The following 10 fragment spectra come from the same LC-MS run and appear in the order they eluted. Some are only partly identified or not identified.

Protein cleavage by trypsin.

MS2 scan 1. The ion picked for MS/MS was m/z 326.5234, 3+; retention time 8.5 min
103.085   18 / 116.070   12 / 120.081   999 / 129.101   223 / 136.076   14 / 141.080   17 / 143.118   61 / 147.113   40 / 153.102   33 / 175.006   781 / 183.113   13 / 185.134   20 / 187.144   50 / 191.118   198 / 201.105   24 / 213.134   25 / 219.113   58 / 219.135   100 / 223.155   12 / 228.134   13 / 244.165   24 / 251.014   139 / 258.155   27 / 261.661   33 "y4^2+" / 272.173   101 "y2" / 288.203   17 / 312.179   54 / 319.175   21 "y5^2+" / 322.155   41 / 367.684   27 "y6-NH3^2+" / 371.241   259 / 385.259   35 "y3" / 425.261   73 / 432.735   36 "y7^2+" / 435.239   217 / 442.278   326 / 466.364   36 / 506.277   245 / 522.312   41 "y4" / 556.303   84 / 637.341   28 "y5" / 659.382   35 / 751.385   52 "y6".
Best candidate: LLNDHIPR, 0.90
Modifications: none | Theoretical neutral mass: 976.5454 Da

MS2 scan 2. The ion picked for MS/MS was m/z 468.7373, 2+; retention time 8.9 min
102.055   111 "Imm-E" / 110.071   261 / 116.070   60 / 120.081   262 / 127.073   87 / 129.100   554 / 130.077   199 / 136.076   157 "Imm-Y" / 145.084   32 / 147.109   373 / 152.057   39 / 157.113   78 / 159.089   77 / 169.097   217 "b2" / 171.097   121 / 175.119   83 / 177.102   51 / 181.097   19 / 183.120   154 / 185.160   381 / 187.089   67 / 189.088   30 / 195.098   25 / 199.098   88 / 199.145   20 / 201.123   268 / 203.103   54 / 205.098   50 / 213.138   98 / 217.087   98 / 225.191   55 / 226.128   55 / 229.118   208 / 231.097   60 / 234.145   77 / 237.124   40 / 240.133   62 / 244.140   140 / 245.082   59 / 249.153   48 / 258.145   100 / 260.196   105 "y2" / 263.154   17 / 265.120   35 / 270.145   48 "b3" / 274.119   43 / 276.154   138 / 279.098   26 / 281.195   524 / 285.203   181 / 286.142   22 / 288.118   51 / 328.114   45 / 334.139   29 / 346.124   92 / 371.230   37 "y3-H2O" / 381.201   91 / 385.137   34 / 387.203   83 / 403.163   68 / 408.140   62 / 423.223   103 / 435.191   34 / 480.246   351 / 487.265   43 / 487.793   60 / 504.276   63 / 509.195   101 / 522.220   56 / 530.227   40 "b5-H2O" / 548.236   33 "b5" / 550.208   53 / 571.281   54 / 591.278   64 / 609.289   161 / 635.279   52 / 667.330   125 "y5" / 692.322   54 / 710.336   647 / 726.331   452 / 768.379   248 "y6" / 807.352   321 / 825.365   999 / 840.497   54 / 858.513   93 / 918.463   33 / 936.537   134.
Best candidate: [+26.0157]-AATYDEIK, 0.35

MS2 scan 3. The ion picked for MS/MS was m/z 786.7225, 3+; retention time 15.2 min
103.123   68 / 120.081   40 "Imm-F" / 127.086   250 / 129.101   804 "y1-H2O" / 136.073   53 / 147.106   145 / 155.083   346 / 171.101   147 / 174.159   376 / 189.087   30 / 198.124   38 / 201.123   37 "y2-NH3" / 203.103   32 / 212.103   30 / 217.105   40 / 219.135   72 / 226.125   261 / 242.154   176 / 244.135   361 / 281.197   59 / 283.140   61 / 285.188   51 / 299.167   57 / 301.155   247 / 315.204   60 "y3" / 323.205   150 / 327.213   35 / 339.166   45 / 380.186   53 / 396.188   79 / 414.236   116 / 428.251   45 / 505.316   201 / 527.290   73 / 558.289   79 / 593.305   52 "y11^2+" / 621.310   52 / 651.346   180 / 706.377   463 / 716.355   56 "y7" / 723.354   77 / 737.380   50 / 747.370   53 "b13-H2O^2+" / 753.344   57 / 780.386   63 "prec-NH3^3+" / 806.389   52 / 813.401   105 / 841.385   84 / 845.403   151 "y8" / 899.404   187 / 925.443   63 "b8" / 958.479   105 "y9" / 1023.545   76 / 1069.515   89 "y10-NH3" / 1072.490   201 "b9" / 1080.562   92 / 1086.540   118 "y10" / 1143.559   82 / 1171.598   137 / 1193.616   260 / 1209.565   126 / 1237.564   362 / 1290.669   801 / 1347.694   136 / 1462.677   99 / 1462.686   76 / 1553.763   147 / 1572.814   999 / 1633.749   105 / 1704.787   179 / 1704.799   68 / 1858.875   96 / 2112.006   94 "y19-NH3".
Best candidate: KVFHPSDNM[+15.9949]VVQIENADTPAK at M+2, 0.85
Modifications: oxidation on M9 | Theoretical neutral mass: 2355.1529 Da

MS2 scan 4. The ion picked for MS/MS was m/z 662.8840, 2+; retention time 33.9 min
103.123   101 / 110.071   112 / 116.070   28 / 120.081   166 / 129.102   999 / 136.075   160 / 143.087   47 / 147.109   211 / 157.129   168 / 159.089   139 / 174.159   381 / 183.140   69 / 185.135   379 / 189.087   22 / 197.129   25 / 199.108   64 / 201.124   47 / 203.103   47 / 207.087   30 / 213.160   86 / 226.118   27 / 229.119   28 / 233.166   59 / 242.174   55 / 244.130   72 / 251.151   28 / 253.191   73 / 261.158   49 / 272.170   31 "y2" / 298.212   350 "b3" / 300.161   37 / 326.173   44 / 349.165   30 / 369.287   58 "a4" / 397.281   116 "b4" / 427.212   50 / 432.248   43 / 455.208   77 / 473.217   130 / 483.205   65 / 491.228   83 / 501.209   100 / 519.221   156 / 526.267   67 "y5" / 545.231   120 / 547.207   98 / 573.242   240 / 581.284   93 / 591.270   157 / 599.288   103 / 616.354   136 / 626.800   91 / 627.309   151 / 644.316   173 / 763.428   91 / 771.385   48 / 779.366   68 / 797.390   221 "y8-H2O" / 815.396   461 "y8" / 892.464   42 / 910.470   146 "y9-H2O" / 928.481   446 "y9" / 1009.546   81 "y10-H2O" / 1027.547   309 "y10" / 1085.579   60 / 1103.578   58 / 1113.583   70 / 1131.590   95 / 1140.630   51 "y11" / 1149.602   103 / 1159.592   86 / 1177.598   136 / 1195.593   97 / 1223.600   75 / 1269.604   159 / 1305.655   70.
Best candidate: ALIVLSTTGNT[-18.0106]PR, 0.80; alternatively ALIVLSTT[-18.0106]GNTPR, 0.05

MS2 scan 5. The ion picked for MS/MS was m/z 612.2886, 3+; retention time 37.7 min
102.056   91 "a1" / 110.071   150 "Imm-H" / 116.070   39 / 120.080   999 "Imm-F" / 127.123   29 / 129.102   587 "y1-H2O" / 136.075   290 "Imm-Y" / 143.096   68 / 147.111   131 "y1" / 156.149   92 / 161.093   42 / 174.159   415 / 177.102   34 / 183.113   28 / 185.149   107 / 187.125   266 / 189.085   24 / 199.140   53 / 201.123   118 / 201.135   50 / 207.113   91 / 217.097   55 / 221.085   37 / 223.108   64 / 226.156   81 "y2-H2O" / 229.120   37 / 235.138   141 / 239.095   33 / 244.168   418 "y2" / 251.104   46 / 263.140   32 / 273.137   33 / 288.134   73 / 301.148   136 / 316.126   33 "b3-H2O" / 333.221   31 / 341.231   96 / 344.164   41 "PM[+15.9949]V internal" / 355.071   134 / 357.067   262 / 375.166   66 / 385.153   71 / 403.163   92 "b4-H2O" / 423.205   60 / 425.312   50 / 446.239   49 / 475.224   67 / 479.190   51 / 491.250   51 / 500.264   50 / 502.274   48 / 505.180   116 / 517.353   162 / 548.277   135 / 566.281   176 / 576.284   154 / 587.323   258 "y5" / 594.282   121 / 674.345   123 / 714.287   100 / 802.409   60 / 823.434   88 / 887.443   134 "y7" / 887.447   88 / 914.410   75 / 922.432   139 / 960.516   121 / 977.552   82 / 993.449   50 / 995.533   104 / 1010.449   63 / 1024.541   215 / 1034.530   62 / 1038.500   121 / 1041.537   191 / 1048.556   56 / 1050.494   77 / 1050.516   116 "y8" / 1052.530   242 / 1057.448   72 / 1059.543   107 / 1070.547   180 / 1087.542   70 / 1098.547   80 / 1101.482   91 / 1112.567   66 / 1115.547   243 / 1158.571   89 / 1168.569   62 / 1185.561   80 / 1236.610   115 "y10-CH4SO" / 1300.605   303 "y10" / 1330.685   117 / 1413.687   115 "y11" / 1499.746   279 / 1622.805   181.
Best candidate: EGFSISYYHYPM[+15.9949]VPK at M+1, 0.85; alternatively EGFSISYYHYP[+15.9949]MVPK at M+1, 0.15
Modifications: oxidation on M12 | Theoretical neutral mass: 1832.8444 Da

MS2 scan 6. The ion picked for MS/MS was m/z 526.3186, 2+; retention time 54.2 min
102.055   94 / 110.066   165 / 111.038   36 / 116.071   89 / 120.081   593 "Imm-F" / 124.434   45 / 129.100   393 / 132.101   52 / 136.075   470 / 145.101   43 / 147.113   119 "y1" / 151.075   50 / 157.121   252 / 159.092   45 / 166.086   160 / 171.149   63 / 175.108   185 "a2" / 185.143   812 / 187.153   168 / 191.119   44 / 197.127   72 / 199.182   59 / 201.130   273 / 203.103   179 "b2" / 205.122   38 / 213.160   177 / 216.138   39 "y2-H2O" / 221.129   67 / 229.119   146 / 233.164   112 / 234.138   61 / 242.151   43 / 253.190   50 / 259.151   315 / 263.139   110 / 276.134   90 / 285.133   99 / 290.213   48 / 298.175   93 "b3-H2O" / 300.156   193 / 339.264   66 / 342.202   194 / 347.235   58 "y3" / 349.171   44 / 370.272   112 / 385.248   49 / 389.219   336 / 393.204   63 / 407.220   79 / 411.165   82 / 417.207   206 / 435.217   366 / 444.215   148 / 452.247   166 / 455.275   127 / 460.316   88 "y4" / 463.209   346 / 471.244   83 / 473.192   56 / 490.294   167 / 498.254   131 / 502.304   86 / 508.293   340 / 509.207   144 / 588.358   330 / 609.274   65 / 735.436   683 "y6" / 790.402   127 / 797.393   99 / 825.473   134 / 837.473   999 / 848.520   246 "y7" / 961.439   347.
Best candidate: TTIFQLISK at M+1, 0.60

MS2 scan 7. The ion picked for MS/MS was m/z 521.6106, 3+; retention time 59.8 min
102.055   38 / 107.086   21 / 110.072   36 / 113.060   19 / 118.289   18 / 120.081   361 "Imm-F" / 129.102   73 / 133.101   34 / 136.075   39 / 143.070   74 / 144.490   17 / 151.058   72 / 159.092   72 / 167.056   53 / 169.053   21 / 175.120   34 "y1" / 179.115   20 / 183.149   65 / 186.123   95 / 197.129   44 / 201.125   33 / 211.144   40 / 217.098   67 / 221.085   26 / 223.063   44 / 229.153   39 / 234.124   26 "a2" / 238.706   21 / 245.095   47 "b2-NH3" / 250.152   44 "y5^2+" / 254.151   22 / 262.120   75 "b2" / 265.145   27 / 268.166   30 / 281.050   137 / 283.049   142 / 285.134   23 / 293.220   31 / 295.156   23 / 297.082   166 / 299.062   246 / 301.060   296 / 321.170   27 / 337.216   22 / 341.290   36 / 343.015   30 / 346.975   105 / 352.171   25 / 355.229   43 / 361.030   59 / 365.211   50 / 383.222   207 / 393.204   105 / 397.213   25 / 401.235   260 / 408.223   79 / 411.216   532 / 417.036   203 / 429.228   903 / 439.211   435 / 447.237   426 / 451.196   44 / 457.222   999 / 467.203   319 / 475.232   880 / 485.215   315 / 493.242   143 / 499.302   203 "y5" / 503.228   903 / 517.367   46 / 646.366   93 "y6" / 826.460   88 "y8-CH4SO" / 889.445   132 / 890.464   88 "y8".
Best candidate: FNPISLPM[+15.9949]FPGGIR at M+1, 0.30

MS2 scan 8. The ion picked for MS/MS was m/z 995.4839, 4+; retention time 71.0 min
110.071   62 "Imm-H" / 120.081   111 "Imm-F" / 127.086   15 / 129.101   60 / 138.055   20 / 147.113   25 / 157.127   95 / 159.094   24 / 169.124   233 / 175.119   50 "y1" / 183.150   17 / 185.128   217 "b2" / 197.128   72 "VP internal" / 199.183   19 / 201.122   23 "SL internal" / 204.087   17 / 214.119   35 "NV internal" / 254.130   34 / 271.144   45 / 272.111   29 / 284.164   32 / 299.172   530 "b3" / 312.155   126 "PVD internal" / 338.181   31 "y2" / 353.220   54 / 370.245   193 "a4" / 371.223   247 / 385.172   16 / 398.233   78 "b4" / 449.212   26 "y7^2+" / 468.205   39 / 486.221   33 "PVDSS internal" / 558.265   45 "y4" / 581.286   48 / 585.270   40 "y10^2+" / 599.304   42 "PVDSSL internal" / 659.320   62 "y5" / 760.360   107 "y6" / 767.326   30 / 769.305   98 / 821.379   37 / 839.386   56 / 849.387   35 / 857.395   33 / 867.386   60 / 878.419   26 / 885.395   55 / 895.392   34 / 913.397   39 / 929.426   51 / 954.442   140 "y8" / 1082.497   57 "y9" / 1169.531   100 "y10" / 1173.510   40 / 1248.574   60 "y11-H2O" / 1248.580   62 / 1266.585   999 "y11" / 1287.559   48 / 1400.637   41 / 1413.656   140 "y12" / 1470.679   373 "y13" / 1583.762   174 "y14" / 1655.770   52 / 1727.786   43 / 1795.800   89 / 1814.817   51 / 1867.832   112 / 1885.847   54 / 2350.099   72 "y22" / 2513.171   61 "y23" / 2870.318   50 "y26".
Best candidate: LANVPVDSSLLDEIYHDGDASALLGFPSQGHTTGYYR, 0.99
Modifications: none | Theoretical neutral mass: 3977.9072 Da

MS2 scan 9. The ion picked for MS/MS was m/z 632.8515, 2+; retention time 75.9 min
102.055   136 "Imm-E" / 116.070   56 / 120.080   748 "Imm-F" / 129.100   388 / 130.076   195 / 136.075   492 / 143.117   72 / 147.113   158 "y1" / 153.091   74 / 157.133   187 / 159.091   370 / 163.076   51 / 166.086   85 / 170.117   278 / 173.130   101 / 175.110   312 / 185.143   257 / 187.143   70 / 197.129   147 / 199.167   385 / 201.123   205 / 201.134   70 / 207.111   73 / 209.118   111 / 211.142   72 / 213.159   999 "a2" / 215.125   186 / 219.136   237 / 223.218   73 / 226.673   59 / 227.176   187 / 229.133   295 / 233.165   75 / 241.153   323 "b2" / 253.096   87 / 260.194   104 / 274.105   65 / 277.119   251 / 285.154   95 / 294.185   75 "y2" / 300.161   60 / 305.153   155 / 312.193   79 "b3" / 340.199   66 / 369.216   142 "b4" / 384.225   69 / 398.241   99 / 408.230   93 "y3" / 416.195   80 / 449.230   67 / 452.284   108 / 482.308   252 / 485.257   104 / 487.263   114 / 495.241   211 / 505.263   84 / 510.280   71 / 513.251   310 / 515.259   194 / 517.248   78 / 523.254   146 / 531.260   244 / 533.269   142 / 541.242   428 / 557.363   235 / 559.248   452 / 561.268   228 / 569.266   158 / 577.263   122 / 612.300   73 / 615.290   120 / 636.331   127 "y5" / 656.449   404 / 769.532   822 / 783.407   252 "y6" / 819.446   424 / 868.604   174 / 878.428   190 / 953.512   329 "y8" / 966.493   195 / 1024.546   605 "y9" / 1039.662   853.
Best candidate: [+26.0157]-TLAGLFVENFK, 0.85
Modifications: an acetaldehyde adduct on the N-terminus | Theoretical neutral mass: 1263.6863 Da

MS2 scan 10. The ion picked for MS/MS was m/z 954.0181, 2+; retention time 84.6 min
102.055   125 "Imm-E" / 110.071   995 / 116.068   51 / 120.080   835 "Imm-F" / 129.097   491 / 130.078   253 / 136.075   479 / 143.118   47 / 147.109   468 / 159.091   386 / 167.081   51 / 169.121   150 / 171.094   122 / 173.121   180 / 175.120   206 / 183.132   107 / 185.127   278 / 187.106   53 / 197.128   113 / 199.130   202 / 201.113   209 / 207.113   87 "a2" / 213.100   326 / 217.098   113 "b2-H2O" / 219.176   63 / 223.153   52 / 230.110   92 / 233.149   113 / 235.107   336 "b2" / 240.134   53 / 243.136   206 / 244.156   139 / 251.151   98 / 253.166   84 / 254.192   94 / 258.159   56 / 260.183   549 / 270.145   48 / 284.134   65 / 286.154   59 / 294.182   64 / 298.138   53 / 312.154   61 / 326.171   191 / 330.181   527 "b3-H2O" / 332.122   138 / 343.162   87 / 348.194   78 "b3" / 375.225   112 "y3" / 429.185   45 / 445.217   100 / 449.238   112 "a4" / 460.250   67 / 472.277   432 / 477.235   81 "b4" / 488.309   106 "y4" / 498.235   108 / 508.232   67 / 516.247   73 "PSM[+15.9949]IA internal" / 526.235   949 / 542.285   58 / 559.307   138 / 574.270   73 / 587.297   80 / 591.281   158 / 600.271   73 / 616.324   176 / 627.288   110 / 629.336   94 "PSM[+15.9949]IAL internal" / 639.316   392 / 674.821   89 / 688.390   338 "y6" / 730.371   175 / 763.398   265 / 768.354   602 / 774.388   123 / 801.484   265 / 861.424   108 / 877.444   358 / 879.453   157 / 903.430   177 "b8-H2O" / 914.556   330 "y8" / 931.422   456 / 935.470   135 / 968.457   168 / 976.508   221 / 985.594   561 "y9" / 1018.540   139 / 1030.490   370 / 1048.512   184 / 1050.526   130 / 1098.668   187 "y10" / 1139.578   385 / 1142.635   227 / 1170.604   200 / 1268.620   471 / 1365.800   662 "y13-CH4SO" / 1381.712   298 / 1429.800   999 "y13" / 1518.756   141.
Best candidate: FSLEPSM[+15.9949]IALLAELDIK at M+1, 0.85; alternatively FSLEP[+15.9949]SMIALLAELDIK at M+1, 0.15
Modifications: oxidation on M7 | Theoretical neutral mass: 1905.0169 Da